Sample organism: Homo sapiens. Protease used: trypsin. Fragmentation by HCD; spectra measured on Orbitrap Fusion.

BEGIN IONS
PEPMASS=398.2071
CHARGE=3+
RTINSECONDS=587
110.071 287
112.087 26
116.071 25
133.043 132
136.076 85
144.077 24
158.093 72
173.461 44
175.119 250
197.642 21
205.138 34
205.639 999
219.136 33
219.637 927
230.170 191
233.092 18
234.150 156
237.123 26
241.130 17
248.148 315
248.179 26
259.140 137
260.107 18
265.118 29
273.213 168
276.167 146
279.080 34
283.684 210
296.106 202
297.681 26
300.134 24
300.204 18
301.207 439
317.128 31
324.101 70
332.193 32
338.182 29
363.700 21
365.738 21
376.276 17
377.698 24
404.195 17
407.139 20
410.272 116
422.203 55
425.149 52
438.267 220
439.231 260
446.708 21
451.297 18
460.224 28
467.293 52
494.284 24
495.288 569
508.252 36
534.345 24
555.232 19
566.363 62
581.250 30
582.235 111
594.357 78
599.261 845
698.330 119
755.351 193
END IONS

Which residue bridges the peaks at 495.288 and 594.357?
The residue mass of valine (V) is 99.068, which matches the gap of 99.069.

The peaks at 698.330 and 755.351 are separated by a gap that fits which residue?
Observed difference: 57.021. Matching residue: glycine (G). Residue mass: 57.021.

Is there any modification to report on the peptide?
Yes, the peptide is modified: a TMT 6/10/11-plex tag on the N-terminus and carbamidomethylation on C5.

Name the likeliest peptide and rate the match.
(+229.16)-AHGVC(+57.02)YTR (confident, 99%)

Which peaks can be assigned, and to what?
{"110.071": "H immonium", "112.087": "R-NH3 immonium", "133.043": "C(cam) immonium", "136.076": "Y immonium", "158.093": "y1-NH3", "175.119": "y1", "219.637": "b2++", "230.170": "tag ion", "237.123": "int(YT-CO)", "248.148": "b3++", "259.140": "y2-NH3", "260.107": "int(VC(+57.02))", "265.118": "int(YT)", "273.213": "a1", "276.167": "y2", "296.106": "int(C(+57.02)Y-CO)", "297.681": "b4++", "300.134": "y4++", "301.207": "b1", "317.128": "int(GVC(+57.02))", "324.101": "int(C(+57.02)Y)", "377.698": "b5++", "407.139": "int(C(+57.02)YT-H2O)", "410.272": "a2", "422.203": "y3-NH3", "425.149": "int(C(+57.02)YT)", "438.267": "b2", "439.231": "y3", "446.708": "y7++", "467.293": "a3", "495.288": "b3", "566.363": "a4", "581.250": "y4-H2O", "582.235": "y4-NH3", "594.357": "b4", "599.261": "y4", "698.330": "y5", "755.351": "y6"}

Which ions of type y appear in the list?
y1, y2, y3, y4, y5, y6 and y7.

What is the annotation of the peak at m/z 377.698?
The identity of the m/z 377.698 peak is b5++: the first 5 residues (AHGVC), charge 2+.